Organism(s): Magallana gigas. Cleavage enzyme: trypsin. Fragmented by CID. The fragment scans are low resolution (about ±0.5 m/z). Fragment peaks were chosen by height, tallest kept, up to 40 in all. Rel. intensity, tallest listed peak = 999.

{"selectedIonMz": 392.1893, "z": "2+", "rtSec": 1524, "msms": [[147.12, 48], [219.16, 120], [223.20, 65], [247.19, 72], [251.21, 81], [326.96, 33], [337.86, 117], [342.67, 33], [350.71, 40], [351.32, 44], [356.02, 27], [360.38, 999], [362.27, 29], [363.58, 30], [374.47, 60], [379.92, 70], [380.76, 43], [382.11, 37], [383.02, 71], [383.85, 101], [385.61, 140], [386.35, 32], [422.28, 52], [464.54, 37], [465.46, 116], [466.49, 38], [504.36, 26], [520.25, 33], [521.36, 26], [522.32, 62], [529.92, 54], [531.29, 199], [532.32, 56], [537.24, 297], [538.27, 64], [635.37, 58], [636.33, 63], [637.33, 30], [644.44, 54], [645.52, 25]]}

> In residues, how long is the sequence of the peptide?
A total of 7 residues.

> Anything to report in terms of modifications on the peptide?
Yes, list oxidation on M1.

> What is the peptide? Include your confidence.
{"M[+15.9949]VDAGFK": 0.99}

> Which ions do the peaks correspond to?
y1 at 147.12, a2 at 219.16, b2 at 247.19, y3 at 351.32, b3 at 362.27, y4 at 422.28, y5-17 at 520.25, y5 at 537.24, y5 isotope at 538.27, y6 at 636.33, b6 at 637.33